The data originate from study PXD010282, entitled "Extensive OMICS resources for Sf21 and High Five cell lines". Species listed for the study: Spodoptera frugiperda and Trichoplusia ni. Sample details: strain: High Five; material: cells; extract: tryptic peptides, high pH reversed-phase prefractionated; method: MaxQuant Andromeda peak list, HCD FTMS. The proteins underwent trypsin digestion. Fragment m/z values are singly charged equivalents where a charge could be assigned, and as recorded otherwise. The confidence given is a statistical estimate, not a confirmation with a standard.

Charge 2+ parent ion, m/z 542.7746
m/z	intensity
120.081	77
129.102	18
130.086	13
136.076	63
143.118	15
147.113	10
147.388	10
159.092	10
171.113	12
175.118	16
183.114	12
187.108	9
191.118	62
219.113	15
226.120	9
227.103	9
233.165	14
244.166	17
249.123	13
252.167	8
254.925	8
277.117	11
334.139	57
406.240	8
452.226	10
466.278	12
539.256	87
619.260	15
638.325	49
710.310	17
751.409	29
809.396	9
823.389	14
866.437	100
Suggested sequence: AFDLVSYNR
Assignment confidence: 99%
Modifications: none
Monoisotopic mass: 1083.5349 Da
Precursor mass error: -0.2 ppm
Cleavages seen: 6 of 8
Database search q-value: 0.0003
Measured neutral mass: 1083.535 Da
Order not fixed by the main ion series: A1-F2, Y7-N8
Peak labels: 120.081 -> imm(F) | 136.076 -> imm(Y) | 175.118 -> y1 | 187.108 -> VS internal | 191.118 -> a2 | 219.113 -> b2 | 334.139 -> b3 | 452.226 -> y3 | 539.256 -> y4 | 638.325 -> y5 | 751.409 -> y6 | 866.437 -> y7